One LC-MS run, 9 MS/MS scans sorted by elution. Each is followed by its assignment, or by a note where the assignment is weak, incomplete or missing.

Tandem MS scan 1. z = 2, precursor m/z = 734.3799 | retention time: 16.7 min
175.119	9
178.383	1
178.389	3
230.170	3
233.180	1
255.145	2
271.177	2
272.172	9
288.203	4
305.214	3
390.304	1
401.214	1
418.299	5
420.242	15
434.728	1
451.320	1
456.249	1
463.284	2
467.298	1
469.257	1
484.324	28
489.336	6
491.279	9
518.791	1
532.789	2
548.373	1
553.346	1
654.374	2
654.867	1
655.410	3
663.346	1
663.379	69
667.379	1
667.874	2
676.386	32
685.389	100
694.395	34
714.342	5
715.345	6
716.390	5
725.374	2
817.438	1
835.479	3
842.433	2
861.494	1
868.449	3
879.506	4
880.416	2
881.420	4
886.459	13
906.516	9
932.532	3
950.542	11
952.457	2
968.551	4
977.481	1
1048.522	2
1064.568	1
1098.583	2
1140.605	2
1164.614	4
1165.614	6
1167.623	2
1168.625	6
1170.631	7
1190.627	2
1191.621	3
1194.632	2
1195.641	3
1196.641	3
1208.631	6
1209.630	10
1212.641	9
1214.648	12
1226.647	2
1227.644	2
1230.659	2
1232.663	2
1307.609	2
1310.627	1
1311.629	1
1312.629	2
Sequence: (+304.21)-DAPQTS(+79.97)PVLR
Conf.: near certain, 99%
Explained peaks: 685.389 is precursor-H3PO4++, 484.324 is y4, 420.242 is b1, 886.459 is b6-H3PO4, 950.542 is y9-H3PO4, 491.279 is b2, 175.119 is y1, 716.390 is b4, 879.506 is y8-H3PO4, 288.203 is y2, 305.214 is intact tag, 1048.522 is y9, 725.374 is precursor-H2O++, 463.284 is a2, 271.177 is y2-NH3, 817.438 is b5, 977.481 is y8, 553.346 is y5-H3PO4, 467.298 is y4-NH3

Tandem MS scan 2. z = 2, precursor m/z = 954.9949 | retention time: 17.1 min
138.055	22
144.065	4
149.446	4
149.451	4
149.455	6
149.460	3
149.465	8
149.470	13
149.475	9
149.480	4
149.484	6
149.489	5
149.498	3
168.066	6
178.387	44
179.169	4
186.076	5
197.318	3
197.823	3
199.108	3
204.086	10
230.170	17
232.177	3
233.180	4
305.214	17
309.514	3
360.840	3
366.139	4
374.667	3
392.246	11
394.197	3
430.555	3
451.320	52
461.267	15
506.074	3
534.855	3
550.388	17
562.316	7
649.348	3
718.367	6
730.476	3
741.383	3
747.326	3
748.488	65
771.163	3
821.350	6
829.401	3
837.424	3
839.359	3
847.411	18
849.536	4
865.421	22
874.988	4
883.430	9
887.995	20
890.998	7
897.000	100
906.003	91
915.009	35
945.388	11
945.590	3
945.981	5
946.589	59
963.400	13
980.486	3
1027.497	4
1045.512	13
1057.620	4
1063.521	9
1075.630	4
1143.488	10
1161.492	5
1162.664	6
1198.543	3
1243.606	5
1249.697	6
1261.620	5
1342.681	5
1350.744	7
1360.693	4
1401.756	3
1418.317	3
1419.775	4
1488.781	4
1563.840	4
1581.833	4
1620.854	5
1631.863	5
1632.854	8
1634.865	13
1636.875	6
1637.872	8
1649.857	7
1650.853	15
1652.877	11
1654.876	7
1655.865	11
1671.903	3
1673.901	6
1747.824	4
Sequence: (+304.21)-SS(+79.97)TSSEPTPTVK(+304.21)
Conf.: very likely, 95%
Explained peaks: 906.003 is precursor-H3PO4++, 748.488 is y4, 946.589 is y6, 451.320 is y1, 865.421 is b6-H3PO4, 550.388 is y2, 305.214 is intact tag, 461.267 is b2-H3PO4, 963.400 is b6, 945.388 is b6-H2O, 392.246 is b1, 1143.488 is b8-H2O, 1063.521 is b8-H3PO4, 1350.744 is y10, 562.316 is b3-H3PO4, 1162.664 is y8, 1249.697 is y9, 945.981 is precursor-H2O++, 1261.620 is b10-H3PO4, 1161.492 is b8, 1075.630 is y7, 1360.693 is b11-H3PO4, 1057.620 is y7-H2O, 1419.775 is y11-H3PO4, 849.536 is y5, 649.348 is b4-H3PO4, 747.326 is b4, 199.108 is internal-PT, 730.476 is y4-H2O

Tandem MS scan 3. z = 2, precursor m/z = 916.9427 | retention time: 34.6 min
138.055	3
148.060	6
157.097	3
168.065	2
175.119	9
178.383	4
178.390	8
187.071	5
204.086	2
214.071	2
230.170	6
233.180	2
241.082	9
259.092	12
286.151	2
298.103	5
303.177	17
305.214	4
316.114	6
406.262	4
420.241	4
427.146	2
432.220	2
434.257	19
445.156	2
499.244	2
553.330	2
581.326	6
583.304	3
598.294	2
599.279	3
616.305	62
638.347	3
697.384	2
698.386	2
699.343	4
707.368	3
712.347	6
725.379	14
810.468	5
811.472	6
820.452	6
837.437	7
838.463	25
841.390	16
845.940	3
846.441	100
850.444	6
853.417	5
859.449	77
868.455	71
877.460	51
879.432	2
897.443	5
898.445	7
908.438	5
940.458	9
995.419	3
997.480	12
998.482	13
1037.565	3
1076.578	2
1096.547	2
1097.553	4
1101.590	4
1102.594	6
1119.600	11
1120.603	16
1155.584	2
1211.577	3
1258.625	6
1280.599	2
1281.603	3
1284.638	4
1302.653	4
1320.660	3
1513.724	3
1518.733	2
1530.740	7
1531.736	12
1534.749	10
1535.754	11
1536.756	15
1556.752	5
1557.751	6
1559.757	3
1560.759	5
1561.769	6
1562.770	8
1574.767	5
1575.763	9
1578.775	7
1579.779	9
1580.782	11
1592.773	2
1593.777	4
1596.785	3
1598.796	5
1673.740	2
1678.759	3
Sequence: (+304.21)-EFGSLPTT(+79.97)PSEQR
Conf.: very likely, 95%
Explained peaks: 616.305 is y5, 838.463 is b5, 434.257 is b1, 303.177 is y2, 725.379 is b4, 1119.600 is b8-H3PO4, 175.119 is y1, 820.452 is b5-H2O, 581.326 is b2, 810.468 is a5, 897.443 is y8-H3PO4, 699.343 is y6-H3PO4, 1097.553 is y10-H3PO4, 406.262 is a1, 305.214 is intact tag, 599.279 is y5-NH3, 638.347 is b3, 995.419 is y8, 707.368 is b4-H2O, 432.220 is y3, 286.151 is y2-NH3, 553.330 is a2, 697.384 is a4

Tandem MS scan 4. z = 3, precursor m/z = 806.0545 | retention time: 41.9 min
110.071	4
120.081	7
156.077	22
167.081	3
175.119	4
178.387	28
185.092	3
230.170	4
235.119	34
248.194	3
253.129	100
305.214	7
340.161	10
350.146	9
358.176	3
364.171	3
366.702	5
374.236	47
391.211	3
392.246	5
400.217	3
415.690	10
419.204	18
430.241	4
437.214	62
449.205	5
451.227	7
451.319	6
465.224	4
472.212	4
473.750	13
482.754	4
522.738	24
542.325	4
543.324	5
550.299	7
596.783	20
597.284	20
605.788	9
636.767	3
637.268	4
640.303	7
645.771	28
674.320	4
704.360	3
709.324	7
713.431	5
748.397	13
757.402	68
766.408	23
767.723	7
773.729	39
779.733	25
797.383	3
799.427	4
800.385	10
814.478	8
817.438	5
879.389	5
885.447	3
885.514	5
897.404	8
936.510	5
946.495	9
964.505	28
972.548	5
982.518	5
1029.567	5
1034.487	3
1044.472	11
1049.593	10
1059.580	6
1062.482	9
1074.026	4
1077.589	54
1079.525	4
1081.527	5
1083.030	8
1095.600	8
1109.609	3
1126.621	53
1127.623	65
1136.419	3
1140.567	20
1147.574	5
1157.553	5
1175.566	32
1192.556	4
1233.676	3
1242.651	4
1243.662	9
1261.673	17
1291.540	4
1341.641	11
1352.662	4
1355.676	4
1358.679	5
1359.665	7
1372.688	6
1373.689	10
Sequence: (+304.21)-SRS(+79.97)DVDMDPGSATAVLGPTR
Conf.: likely, 65%
Lower-ranked matches: (+304.21)-S(+79.97)RSDVDMDPGSATAVLGPTR (long shot, 30%)
Positional isomers that this scan does not fully resolve.
Explained peaks, taking the likeliest candidate: 1127.623 is y12 iso1, 1126.621 is y12, 645.771 is b8++, 522.738 is b6++, 597.284 is b8-H3PO4++ iso1, 596.783 is b8-H3PO4++, 473.750 is b6-H3PO4++, 1044.472 is b6, 800.385 is precursor-NH3+++, 415.690 is b4++, 1373.689 is y14 iso1, 1062.482 is b18-NH3++, 946.495 is b6-H3PO4, 814.478 is y8, 305.214 is intact tag, 1372.688 is y14, 366.702 is b4-H3PO4++, 713.431 is y7, 885.514 is y9, 543.324 is y5, 1029.567 is y11, 972.548 is y10, 392.246 is b1, 430.241 is y4, 175.119 is y1, 1192.556 is b8-H3PO4, 465.224 is b5++, 637.268 is b8-H2O++ iso1, 636.767 is b8-H2O++, 358.176 is b3++

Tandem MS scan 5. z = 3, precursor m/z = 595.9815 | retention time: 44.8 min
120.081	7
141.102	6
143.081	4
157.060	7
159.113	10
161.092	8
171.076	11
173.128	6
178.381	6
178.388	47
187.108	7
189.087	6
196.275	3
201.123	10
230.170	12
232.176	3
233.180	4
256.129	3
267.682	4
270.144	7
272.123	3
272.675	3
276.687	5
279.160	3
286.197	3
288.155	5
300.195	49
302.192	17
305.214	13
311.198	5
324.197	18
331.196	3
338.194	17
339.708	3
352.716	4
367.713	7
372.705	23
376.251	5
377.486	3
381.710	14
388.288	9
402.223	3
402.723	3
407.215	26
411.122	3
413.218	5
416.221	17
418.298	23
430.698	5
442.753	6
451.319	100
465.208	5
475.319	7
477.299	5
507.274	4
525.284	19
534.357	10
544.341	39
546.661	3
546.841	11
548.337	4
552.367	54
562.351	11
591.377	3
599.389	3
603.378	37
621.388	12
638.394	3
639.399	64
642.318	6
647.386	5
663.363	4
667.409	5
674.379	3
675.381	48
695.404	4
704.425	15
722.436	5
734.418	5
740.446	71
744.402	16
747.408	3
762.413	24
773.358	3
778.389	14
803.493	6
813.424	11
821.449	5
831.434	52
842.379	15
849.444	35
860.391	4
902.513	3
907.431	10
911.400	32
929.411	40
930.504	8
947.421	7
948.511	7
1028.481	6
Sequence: (+304.21)-IGS(+79.97)MSSVTSTK(+304.21)
Conf.: near certain, 99%
Explained peaks: 451.319 is y1, 740.446 is y4, 639.399 is y3, 552.367 is y2, 675.381 is b4-H3PO4, 929.411 is b6-H2O, 544.341 is b3-H3PO4, 849.444 is b6-H3PO4, 762.413 is b5-H3PO4, 418.298 is b1, 842.379 is b5-H2O, 305.214 is intact tag, 621.388 is y3-H2O, 171.076 is internal-TS-H2O, 201.123 is internal-VT, 534.357 is y2-H2O, 159.113 is internal-SV-CO, 161.092 is internal-TS-CO, 475.319 is b2, 947.421 is b6, 270.144 is internal-SVT-H2O, 187.108 is internal-SV, 948.511 is b7-H3PO4, 642.318 is b3, 173.128 is internal-VT-CO, 1028.481 is b7-H2O, 189.087 is internal-TS, 722.436 is y4-H2O, 276.687 is y2++, 288.155 is internal-SVT, 311.198 is y3-H2O++, 267.682 is y2-H2O++, 860.391 is b5, 773.358 is b4

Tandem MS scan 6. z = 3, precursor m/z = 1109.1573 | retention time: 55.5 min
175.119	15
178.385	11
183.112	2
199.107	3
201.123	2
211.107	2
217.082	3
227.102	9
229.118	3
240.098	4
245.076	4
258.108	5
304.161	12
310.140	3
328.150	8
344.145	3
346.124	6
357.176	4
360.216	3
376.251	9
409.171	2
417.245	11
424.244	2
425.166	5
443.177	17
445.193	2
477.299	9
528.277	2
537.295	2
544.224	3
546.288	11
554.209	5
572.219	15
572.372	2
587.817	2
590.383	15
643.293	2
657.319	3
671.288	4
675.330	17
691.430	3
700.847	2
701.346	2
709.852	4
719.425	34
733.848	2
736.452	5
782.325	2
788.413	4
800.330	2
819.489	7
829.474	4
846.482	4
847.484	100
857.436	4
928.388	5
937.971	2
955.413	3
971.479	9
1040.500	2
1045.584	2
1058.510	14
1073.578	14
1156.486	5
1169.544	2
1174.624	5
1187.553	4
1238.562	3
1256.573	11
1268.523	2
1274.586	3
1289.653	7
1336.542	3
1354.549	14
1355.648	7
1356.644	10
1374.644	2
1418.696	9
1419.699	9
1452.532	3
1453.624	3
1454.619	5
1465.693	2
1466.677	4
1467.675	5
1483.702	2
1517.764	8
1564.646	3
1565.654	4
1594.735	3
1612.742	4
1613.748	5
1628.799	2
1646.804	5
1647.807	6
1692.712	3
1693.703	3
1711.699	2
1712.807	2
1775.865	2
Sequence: (+304.21)-ATLEQPETDEVEQVS(+79.97)ESNS(+79.97)IEELER
Conf.: near certain, 99%
Explained peaks: 847.484 is b5, 719.425 is b4, 443.177 is internal-PETD, 675.330 is y5, 572.219 is internal-PETDE, 175.119 is y1, 590.383 is b3, 1058.510 is y9-H3PO4, 1354.549 is y11-H3PO4, 1073.578 is b7, 304.161 is y2, 417.245 is y3, 546.288 is y4, 1419.699 is b10 iso1, 477.299 is b2, 227.102 is internal-PE, 1418.696 is b10, 971.479 is y8-H3PO4, 376.251 is b1, 1517.764 is b11, 328.150 is internal-PET, 819.489 is a5, 1289.653 is b9, 346.124 is internal-ETD, 1647.807 is b12 iso1, 1156.486 is y9, 1174.624 is b8, 1454.619 is y12-H3PO4 iso1, 1646.804 is b12, 258.108 is internal-EQ, 788.413 is y6, 857.436 is y7-H3PO4, 671.288 is internal-PETDEV, 240.098 is internal-EQ-H2O, 245.076 is internal-DE, 1187.553 is y10-H3PO4, 829.474 is b5-H2O, 357.176 is internal-VEQ, 310.140 is internal-PET-H2O, 1453.624 is y12-H3PO4, 199.107 is internal-PE-CO, 1452.532 is y11, 217.082 is internal-TD, 229.118 is internal-EV, 955.413 is y7, 344.145 is internal-DEV, 657.319 is y5-H2O, 691.430 is a4, 211.107 is internal-EV-H2O, 445.193 is internal-TDEV, 572.372 is b3-H2O, 1628.799 is b12-H2O, 528.277 is y4-H2O, 201.123 is internal-EV-CO, 1045.584 is a7

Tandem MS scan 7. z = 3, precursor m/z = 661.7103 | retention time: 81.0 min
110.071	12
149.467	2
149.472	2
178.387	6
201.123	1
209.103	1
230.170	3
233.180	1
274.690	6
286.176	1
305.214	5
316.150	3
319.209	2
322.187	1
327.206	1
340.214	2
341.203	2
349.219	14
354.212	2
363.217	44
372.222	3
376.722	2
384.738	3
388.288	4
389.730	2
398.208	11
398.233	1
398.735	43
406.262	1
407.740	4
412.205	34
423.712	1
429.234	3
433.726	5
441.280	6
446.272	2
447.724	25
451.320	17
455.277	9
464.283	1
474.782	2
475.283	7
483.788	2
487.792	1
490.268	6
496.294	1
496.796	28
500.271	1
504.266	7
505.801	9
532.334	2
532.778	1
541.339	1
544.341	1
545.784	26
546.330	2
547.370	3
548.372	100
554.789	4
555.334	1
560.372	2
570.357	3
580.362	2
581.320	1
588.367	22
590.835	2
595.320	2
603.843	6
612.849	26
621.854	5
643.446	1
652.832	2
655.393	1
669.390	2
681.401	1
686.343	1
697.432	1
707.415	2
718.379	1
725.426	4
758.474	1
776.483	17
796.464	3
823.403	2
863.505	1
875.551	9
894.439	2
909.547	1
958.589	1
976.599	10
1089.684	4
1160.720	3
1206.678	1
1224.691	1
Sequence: (+304.21)-TS(+79.97)LHALTVDLPK(+304.21)
Conf.: very likely, 95%
Lower-ranked matches: (+304.21)-T(+79.97)SLHALTVDLPK(+304.21) (long shot, 5%)
Positional isomers that this scan does not fully resolve.
Explained peaks, taking the likeliest candidate: 548.372 is y2, 363.217 is b4-H3PO4++, 398.735 is b5-H3PO4++, 412.205 is b4++, 545.784 is b7-H2O++, 612.849 is b9-H3PO4++, 447.724 is b5++, 588.367 is b3-H3PO4, 776.483 is y4, 451.320 is y1, 110.071 is Imm-H, 976.599 is y6, 505.801 is b7-H3PO4++, 455.277 is b6-H3PO4++, 875.551 is y5, 504.266 is b6++, 475.283 is b2-H3PO4, 274.690 is y2++, 305.214 is intact tag, 1089.684 is y7, 554.789 is b7++, 725.426 is b4-H3PO4, 1160.720 is y8, 316.150 is internal-TVD, 796.464 is b5-H3PO4, 429.234 is internal-LTVD, 823.403 is b4, 652.832 is b9-H2O++, 595.320 is b8-H2O++, 894.439 is b5, 669.390 is b10-H3PO4++, 758.474 is y4-H2O, 1224.691 is b9-H3PO4, 555.334 is b8-H3PO4++, 406.262 is b1, 286.176 is internal-ALT, 643.446 is y3-H2O, 958.589 is y6-H2O, 322.187 is internal-LHA, 909.547 is b6-H3PO4, 209.103 is internal-HA, 201.123 is internal-TV, 718.379 is b10++, 686.343 is b3

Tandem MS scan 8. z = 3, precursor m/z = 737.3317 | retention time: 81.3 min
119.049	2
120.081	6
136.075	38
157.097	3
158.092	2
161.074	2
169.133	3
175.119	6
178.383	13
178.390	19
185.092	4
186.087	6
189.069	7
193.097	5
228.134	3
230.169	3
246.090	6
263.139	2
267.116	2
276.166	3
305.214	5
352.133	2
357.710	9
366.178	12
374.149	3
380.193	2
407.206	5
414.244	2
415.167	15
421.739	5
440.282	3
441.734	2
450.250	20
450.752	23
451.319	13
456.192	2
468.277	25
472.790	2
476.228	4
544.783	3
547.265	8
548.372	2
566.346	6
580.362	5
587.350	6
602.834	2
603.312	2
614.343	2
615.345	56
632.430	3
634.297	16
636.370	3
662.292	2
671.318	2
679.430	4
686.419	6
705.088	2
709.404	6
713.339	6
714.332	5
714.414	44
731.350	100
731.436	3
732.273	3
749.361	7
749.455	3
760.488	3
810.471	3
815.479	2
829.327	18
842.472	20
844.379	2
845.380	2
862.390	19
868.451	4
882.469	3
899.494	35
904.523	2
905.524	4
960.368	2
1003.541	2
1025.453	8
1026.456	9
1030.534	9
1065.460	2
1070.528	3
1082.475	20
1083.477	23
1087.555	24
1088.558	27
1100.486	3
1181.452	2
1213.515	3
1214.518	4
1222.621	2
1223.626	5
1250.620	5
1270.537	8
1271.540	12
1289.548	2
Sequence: (+304.21)-YFVQGMGYMPSAS(+79.97)MTR
Conf.: very likely, 95%
Explained peaks: 615.345 is b2, 714.414 is b3, 136.075 is Imm-Y, 899.494 is b5, 1088.558 is b7 iso1, 468.277 is b1, 1087.555 is b7, 1083.477 is y10-H3PO4 iso1, 1082.475 is y10-H3PO4, 842.472 is b4, 862.390 is y8-H3PO4, 829.327 is y7, 634.297 is y6-H3PO4, 415.167 is y7++, 366.178 is y7-H3PO4++, 1271.540 is y12-H3PO4 iso1, 1026.456 is y9-H3PO4 iso1, 1030.534 is b6, 1025.453 is y9-H3PO4, 1270.537 is y12-H3PO4, 547.265 is y5-H3PO4, 189.069 is internal-GM, 686.419 is a3, 175.119 is y1, 120.081 is Imm-F, 186.087 is internal-QG, 246.090 is internal-GMG, 587.350 is a2, 305.214 is intact tag, 407.206 is y3, 1250.620 is b8, 476.228 is y4-H3PO4, 185.092 is internal-PS, 1214.518 is y11-H3PO4 iso1, 732.273 is y6, 157.097 is internal-PS-CO, 228.134 is internal-VQ, 440.282 is a1, 276.166 is y2, 374.149 is internal-QGMG, 1213.515 is y11-H3PO4, 882.469 is b5-NH3, 1070.528 is b7-NH3, 158.092 is y1-NH3, 352.133 is internal-MGY, 960.368 is y8, 161.074 is internal-GM-CO, 1222.621 is a8

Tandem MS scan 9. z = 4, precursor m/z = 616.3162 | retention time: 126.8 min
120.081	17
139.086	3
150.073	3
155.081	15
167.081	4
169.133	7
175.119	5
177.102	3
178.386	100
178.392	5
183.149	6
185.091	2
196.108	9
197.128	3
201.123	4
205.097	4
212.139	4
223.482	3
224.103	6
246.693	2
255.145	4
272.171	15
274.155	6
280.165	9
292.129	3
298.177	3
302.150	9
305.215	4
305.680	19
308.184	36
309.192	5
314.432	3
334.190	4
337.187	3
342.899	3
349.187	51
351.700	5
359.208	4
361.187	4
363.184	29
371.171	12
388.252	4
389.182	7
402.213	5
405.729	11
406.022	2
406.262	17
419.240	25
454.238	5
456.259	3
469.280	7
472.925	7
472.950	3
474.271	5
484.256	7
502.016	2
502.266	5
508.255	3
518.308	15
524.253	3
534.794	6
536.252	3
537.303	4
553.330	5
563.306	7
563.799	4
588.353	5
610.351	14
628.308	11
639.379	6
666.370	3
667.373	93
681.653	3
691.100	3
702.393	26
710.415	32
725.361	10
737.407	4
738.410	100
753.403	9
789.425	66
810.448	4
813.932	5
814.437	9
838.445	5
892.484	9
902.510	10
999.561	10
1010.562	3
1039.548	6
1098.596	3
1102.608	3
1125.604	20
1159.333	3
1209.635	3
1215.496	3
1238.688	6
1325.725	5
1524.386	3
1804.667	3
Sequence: (+304.21)-TFGGAPGFSLGS(+79.97)PLSSPVFPR
Conf.: near certain, 99%
Explained peaks: 738.410 is b5, 667.373 is b4, 789.425 is y7, 308.184 is y5++, 710.415 is a5, 702.393 is y6, 419.240 is y3, 1125.604 is y11-H3PO4, 120.081 is Imm-F, 406.262 is b1, 518.308 is y4, 272.171 is y2, 155.081 is internal-PG, 610.351 is b3, 902.510 is y8, 999.561 is y9, 892.484 is b7, 302.150 is internal-PGF, 280.165 is internal-PLS-H2O, 389.182 is internal-PGFS, 169.133 is internal-PV-CO, 563.306 is y11-H3PO4++, 1039.548 is b8, 534.794 is y10-H3PO4++, 1238.688 is y12-H3PO4, 639.379 is a4, 175.119 is y1, 1325.725 is y13-H3PO4, 402.213 is y3-NH3, 502.266 is internal-PGFSL, 351.700 is y6++, 553.330 is b2, 813.932 is y16-H3PO4++, 205.097 is internal-FG, 255.145 is y2-NH3, 167.081 is internal-SP-H2O, 201.123 is internal-SL, 305.215 is intact tag, 563.799 is y11-H3PO4++ iso1, 197.128 is internal-PV, 177.102 is internal-FG-CO, 298.177 is internal-PLS, 292.129 is internal-GFS, 185.091 is internal-SP

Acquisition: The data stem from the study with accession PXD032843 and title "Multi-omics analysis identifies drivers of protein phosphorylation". The biological material was derived from Mus musculus. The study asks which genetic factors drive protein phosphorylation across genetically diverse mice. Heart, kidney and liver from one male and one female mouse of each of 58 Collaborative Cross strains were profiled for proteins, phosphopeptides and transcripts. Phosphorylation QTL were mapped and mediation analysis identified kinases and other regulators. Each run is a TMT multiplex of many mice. Urea lysis, reduction/alkylation, Lys-C/trypsin digestion, TMT16plex (heart, kidney) or TMT11plex (liver) labelling with pooled reference channel, Fe-NTA phosphopeptide enrichment; nanoLC on Orbitrap Eclipse/Lumos, SPS-MS3, FAIMS. Proteins were digested with trypsin. The experiment used HCD for fragmentation.